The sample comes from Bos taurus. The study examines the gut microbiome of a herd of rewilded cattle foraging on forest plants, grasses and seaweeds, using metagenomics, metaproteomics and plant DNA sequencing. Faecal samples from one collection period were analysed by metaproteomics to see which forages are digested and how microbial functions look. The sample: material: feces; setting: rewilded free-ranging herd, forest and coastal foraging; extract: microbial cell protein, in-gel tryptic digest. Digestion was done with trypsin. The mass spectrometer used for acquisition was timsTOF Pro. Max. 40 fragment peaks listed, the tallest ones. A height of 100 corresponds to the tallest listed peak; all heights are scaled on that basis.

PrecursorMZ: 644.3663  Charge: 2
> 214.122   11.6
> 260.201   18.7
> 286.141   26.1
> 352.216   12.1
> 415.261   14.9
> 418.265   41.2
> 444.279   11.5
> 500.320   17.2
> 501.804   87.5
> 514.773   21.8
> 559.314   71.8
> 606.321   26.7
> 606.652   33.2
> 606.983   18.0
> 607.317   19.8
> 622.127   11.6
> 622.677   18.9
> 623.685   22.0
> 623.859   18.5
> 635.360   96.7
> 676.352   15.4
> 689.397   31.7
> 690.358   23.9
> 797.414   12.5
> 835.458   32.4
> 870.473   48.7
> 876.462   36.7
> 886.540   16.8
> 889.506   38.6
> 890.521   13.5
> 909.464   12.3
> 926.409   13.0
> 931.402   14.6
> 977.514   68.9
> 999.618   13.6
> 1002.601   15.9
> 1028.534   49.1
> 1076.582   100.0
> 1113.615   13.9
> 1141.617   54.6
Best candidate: GLDLSIRDASIK, probability 99%
Modifications: none; Formula: C55H98N16O19; Calculated mass: 1286.7194 Da; Mass error: -1.1 ppm; Share of listed intensity explained: 49%; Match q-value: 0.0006; Source protein: Bactericidal permeability-increasing protein (BPI, P17453); Protein positions: 101-112; Organism: Bos taurus; Order not fixed by the main ion series: G1-L2, S5-I6, R7-D8, A9-S10
What each peak is: y2 260.201, b3 286.141, y4 418.265, y9++ 501.804, b10++ 514.773, y10++ 559.314, precursor-H2O++ 635.360, y6 689.397, b8 870.473, y8 889.506, y9 1002.601, b10 1028.534, b11 1141.617